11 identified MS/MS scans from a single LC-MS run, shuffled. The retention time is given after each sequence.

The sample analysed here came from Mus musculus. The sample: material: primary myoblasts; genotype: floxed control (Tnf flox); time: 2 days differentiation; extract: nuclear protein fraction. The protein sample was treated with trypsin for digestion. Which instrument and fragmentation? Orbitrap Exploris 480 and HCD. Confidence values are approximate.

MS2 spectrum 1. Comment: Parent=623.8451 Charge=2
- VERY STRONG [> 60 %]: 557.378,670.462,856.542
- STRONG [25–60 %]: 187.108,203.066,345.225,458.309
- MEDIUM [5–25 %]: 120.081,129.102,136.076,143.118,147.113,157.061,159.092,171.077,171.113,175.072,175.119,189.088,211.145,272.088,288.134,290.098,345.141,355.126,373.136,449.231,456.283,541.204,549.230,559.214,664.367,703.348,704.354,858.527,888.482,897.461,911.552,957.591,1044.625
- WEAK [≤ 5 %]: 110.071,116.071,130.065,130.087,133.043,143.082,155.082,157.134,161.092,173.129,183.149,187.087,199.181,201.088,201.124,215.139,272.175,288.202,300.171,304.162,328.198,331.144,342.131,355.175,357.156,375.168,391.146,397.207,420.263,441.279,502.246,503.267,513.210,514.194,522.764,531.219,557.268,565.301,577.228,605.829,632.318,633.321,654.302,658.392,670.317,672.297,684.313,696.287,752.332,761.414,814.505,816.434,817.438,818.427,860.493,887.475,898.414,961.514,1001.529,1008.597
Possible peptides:
1. SDSTWIVLGLR (99%)
Peak annotations:
y6	670.462
y5	557.378
y7	856.542
y4	458.309
b2	203.066
y3	345.225
immonium W	159.092
b4-H2O	373.136
y9	1044.625
y1	175.119
y8	957.591
a2	175.072
b5-H2O	559.214
internal-LG-CO	143.118
b3-H2O	272.088
a5	549.230
b3	290.098
internal-ST-H2O	171.077
internal-TW	288.134
internal-LG	171.113
internal-ST	189.088
b5	577.228
b4	391.146
y2	288.202
internal-WI-CO	272.175
internal-STW	375.168
internal-STW-H2O	357.156
internal-WI	300.171
y3-NH3	328.198
b6-H2O	672.297
y7-NH3++	420.263
y4-NH3	441.279
internal-ST-CO	161.092
Likely also present: VPAPAEVPVTPPTLVSGLK (3+), giving y1 147.113, b6 565.301, b7 664.367, y8 814.505, b9 860.493, y9 911.552
RT: 78.5 min

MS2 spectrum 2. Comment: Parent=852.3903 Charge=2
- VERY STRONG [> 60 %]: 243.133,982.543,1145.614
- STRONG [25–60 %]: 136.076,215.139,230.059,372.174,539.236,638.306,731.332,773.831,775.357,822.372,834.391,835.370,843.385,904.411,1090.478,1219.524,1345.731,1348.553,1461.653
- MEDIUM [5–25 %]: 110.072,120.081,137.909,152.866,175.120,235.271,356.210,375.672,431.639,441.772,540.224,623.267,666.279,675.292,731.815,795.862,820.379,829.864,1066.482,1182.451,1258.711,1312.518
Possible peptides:
1. IELEEWEHVTC[Carbamidomethyl]MK (99%)
Peak annotations:
b2	243.133
y11++	731.332
prec-H2O++	843.385
y7	904.411
y10	1348.553
y8	1090.478
y4	539.236
a2	215.139
y9	1219.524
y6	775.357
y5	638.306
internal-ELE	372.174
y11	1461.653
b8	1066.482
y12++	795.862
y10-NH3++	666.279
immonium H	110.072
RT: 58.7 min

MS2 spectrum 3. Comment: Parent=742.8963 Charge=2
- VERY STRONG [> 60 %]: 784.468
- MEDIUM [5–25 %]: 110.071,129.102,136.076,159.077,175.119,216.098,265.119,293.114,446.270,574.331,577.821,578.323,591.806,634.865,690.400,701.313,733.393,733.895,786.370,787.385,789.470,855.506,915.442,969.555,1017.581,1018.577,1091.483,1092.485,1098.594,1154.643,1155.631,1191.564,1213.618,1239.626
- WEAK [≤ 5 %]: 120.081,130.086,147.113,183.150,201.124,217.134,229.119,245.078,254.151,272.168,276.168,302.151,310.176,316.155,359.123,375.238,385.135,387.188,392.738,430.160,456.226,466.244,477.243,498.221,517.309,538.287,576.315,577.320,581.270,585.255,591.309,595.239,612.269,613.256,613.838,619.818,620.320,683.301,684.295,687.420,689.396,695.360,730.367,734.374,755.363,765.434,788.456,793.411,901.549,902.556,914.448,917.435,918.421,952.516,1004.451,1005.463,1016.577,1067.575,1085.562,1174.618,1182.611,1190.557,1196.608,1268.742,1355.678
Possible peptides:
1. ASIDENAPIGAAVTR (90%)
Peak annotations:
y8	784.468
y10	969.555
y9	855.506
y12	1213.618
y6	574.331
y11	1098.594
b7	701.313
y4	446.270
y1	175.119
b2	159.077
b6-H2O	612.269
b3-H2O	254.151
internal-DEN	359.123
y7	687.420
b4	387.188
y2	276.168
internal-ID	229.119
y12-NH3	1196.608
internal-DENA	430.160
internal-DE	245.078
prec-NH3++	734.374
y10-NH3	952.516
y3	375.238
y8++	392.738
y5	517.309
b7-H2O	683.301
internal-SI	201.124
b5-H2O	498.221
Likely also present: SQIHDIVLVGGSTR (2+), giving b2 216.098, b4 466.244, y5 477.243, y6 576.315, b5 581.270, y7 689.396, y9 901.549, y10 1016.577
RT: 38.4 min

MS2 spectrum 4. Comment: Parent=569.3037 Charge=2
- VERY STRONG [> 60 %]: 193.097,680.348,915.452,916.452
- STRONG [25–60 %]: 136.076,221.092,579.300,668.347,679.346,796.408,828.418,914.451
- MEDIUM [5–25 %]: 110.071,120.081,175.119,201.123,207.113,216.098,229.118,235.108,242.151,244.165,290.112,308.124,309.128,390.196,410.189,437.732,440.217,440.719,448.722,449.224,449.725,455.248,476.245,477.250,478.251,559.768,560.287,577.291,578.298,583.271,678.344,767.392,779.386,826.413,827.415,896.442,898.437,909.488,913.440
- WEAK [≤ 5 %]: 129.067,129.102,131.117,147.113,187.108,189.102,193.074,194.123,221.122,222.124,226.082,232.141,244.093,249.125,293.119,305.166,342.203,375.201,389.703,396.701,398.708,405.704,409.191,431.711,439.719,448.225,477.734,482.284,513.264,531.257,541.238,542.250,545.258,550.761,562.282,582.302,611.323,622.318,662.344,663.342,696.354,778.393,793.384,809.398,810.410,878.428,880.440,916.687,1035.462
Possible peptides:
1. DIIQGEHLGR (99%)
Peak annotations:
y7	796.408
y6	668.347
a2	201.123
y1	175.119
b2	229.118
y8	909.488
y8++	455.248
immonium H	110.071
y7-NH3	779.386
y7-NH3++	390.196
y4	482.284
y7++	398.708
y2	232.141
b3	342.203
y7-H2O++	389.703
y5	611.323
y7-H2O	778.393
b7	793.384
Likely also present: NEEAIFDSSK (2+), giving y1 147.113, b2 244.093, y5 583.271, y6 696.354, y7 767.392, y8 896.442
RT: 24.5 min

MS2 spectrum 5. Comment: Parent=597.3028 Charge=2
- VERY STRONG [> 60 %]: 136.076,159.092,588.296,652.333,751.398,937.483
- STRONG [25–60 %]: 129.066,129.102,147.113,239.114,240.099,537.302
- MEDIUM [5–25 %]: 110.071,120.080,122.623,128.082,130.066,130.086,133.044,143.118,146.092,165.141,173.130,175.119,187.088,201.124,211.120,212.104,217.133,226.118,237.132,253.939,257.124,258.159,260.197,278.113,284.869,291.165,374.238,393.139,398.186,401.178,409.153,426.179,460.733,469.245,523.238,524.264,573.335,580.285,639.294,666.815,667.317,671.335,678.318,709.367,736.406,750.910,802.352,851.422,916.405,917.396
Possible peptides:
1. QQWVDYNLK (99%)
Peak annotations:
immonium W	159.092
immonium Y	136.076
y5	652.333
prec-H2O++	588.296
y6	751.398
y7	937.483
y1	147.113
y1-H2O	129.102
b2-NH3	240.099
y4	537.302
b2-H2O	239.114
y2	260.197
b7-H2O	916.405
b5-H2O	639.294
y3	374.238
b3-NH3	426.179
y1-NH3	130.086
b2	257.124
internal-DYN	393.139
b4-H2O	524.264
b6-H2O	802.352
internal-YN	278.113
y7++	469.245
y7-NH3++	460.733
RT: 41.9 min

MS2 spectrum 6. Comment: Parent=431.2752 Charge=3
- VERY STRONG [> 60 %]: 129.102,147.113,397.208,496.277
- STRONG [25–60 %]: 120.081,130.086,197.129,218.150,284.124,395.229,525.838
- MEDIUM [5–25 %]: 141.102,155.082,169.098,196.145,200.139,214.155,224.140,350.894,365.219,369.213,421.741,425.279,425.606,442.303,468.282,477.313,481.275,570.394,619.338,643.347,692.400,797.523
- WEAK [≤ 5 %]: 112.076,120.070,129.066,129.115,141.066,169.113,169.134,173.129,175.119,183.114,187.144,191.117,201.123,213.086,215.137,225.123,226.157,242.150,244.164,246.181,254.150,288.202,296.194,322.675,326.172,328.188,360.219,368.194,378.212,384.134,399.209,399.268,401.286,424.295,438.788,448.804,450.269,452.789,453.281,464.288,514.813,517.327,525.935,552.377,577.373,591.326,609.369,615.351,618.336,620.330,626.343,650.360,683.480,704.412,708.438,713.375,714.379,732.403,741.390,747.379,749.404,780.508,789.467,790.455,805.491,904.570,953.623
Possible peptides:
1. QLPGVNIKPVVK (99%)
Peak annotations:
y1	147.113
y1-H2O	129.102
y1-NH3	130.086
y10++	525.838
a2	214.155
y10+++	350.894
y4	442.303
y9++	477.313
prec-H2O+++	425.279
y5	570.394
y7	797.523
b2-H2O	224.140
prec-NH3+++	425.606
internal-PGVNI	481.275
y2	246.181
b2	242.150
internal-PGVN	368.194
y9	953.623
internal-PGV	254.150
y6	683.480
b2-NH3	225.123
b6-H2O	591.326
y4-H2O	424.295
internal-PGVNIK	609.369
y8++	448.804
internal-NIKP	453.281
y10-NH3++	517.327
b7-H2O	704.412
y7++	399.268
b4-H2O	378.212
y3++	173.129
b10-H2O++	514.813
y7-NH3	780.508
RT: 43.2 min

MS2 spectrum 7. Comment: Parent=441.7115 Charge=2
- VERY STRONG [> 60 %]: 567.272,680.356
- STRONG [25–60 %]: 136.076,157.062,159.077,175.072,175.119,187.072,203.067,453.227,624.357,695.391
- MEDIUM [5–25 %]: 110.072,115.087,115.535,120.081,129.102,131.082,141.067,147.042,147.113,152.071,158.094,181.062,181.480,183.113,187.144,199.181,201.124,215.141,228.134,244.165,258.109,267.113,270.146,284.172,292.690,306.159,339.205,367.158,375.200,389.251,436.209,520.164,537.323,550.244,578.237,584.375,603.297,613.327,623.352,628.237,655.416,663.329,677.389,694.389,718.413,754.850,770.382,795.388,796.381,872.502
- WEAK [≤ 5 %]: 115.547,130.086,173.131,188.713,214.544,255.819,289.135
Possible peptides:
1. SDLNFMR (99%)
Peak annotations:
y4	567.272
y5	680.356
y1	175.119
y3	453.227
a2	175.072
b2	203.067
internal-LN	228.134
y4-NH3	550.244
y6	795.388
y2	306.159
immonium F	120.081
y5-NH3	663.329
y3-NH3	436.209
y1-NH3	158.094
y2-NH3	289.135
RT: 36.0 min

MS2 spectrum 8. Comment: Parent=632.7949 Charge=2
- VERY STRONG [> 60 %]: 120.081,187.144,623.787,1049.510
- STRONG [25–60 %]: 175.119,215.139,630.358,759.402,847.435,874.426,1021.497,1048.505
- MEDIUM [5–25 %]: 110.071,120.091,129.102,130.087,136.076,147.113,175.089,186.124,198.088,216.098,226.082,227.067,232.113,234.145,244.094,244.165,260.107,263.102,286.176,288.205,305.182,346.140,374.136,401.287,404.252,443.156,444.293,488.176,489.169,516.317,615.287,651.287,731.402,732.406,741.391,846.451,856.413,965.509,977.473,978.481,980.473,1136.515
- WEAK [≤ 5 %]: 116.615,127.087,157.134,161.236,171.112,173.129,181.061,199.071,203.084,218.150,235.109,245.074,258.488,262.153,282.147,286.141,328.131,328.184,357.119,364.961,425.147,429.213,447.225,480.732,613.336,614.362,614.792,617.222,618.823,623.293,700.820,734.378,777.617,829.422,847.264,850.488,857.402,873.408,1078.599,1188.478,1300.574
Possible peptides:
1. QDFDENDILR (99%)
Peak annotations:
prec-H2O++	623.787
immonium F	120.081
y7	874.426
y6	759.402
y8	1021.497
y5	630.358
y1	175.119
y2	288.205
b2	244.094
y3	401.287
y9	1136.515
y4	516.317
y6-H2O	741.391
b2-H2O	226.082
a2	216.098
b4-H2O	488.176
b3-NH3	374.136
b2-NH3	227.067
b4-NH3	489.169
internal-DF	263.102
y7-H2O	856.413
internal-DF-CO	235.109
y7-NH3	857.402
b5-H2O	617.222
b7-NH3	847.264
y5-NH3	613.336
RT: 43.1 min

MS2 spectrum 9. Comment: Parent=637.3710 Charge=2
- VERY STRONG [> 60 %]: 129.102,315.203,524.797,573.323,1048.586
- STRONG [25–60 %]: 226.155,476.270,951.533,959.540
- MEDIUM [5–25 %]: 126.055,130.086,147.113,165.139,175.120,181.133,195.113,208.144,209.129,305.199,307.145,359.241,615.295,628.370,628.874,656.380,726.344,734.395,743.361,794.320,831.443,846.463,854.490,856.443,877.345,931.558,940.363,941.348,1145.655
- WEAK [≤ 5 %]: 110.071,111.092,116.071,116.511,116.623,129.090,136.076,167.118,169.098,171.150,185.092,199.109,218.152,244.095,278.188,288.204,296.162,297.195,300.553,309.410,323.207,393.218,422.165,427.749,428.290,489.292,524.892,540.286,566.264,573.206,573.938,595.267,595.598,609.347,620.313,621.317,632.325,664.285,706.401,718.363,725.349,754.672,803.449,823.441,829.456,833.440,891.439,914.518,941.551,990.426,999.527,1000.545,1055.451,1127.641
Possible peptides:
1. KPPPPTPMIPAK (99%)
Peak annotations:
y11++	573.323
y10	1048.586
y3	315.203
y1-H2O	129.102
y10++	524.797
y9++	476.270
y9	951.533
b9	959.540
b2	226.155
y1	147.113
internal-PP	195.113
b2-H2O	208.144
prec-H2O++ isotope	628.874
prec-H2O++	628.370
y1-NH3	130.086
y6	656.380
b2-NH3	209.129
b3-H2O	305.199
y2	218.152
y4	428.290
y8++	427.749
internal-PA	169.098
internal-PP-CO	167.118
b3	323.207
y3-H2O	297.195
internal-PTPMI	540.286
internal-PPT	296.162
internal-PT	199.109
RT: 24.9 min

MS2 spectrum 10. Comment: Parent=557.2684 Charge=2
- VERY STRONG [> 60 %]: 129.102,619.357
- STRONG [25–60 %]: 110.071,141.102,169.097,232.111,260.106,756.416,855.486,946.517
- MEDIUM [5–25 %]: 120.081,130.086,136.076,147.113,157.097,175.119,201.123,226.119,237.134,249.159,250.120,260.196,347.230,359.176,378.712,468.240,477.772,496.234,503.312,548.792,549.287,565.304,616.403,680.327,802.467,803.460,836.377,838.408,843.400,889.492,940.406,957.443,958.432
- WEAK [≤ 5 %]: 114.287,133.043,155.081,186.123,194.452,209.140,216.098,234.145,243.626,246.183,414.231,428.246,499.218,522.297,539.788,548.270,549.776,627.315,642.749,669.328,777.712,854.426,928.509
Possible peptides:
1. GVNYDMSLSK (99%)
Peak annotations:
a2	129.102
y1	147.113
immonium Y	136.076
y8	957.443
b2	157.097
y1-NH3	130.086
y8-NH3	940.406
y6	680.327
y3	347.230
y7	843.400
y5	565.304
prec-H2O++	548.270
y2	234.145
RT: 30.7 min

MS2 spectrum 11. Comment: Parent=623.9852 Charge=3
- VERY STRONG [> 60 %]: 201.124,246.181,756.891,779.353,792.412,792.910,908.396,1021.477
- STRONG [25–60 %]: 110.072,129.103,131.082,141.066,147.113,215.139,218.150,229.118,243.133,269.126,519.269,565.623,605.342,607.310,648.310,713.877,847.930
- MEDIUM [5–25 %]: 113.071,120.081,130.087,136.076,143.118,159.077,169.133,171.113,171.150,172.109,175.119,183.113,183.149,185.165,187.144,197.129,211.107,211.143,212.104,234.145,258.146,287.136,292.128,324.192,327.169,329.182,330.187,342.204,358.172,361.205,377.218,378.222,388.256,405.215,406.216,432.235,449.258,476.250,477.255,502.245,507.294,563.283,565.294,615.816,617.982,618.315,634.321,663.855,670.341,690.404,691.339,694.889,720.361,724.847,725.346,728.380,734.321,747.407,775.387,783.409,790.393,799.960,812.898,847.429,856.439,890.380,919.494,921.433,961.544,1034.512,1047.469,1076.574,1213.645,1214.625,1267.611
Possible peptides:
1. GTQAGEIHDLKDMLDVK (99%)
Peak annotations:
y13++	756.891
y14++ isotope	792.910
y2	246.181
y14++	792.412
y1-H2O	129.103
y15-NH3++	847.930
y1	147.113
b2-H2O	141.066
immonium H	110.072
b3-H2O	269.126
y5	605.342
y10++	607.310
a2	131.082
b2	159.077
y6	720.361
prec-NH3+++	618.315
y9	1076.574
y15++	856.439
y3	361.205
y15-H2O++	847.429
b3	287.136
y11++	663.855
y14-H2O++	783.409
b15++	812.898
prec-H2O+++	617.982
y1-NH3	130.087
b4	358.172
y8	961.544
y10	1213.645
y12++	728.380
RT: 52.4 min